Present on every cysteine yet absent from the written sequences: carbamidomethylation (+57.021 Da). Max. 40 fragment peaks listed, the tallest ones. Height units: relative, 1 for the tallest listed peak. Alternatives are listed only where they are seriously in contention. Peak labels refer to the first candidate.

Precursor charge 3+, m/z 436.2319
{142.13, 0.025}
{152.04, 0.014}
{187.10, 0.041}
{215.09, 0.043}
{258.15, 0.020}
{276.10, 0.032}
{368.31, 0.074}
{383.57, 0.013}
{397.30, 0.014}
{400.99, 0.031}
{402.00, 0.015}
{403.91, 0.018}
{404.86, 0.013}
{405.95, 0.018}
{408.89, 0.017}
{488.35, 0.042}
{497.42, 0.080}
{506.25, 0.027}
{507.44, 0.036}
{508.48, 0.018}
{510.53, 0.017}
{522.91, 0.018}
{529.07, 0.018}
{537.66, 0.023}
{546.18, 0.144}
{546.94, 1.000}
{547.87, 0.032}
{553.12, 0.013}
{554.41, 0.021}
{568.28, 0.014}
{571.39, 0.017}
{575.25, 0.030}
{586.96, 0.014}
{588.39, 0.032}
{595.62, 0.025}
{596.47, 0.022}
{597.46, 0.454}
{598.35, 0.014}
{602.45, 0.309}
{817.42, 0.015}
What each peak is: 276.10 [y2 +EK]; 506.25 [y4 +TE]; 368.31 [y6^2 +TK]; 497.42 [y8^2 +EE]; 546.94 [y9^2 +V]; 597.46 [y10^2 +T]; 215.09 [b2 +LT]; 588.39 [y10-18^2]; 507.44 [b9-18^2]; 187.10 [a2]
Putative IDs:
1. LTVEETKTEEK (99%)
Mods: none
Calculated mass: 1305.6664 Da
Precursor mass error: +5.7 ppm
Cleavages seen: 6 of 10
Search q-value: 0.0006

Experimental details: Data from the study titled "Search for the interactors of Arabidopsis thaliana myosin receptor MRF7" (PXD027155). Organism of origin: Arabidopsis thaliana. The sample: strain: Col-0; material: whole seedlings; genotype: overexpression of GFP-ΔMRF7 (lacking DUF593); treatment: GFP-Trap pull-down; time: 2 weeks; medium: half-strength MS agar; extract: GFP-Trap co-immunoprecipitate, in-gel trypsin digest. Protease: trypsin. Which instrument and fragmentation? LTQ Orbitrap Velos and CID. Low-resolution MS/MS; allow 0.5 m/z on fragment masses.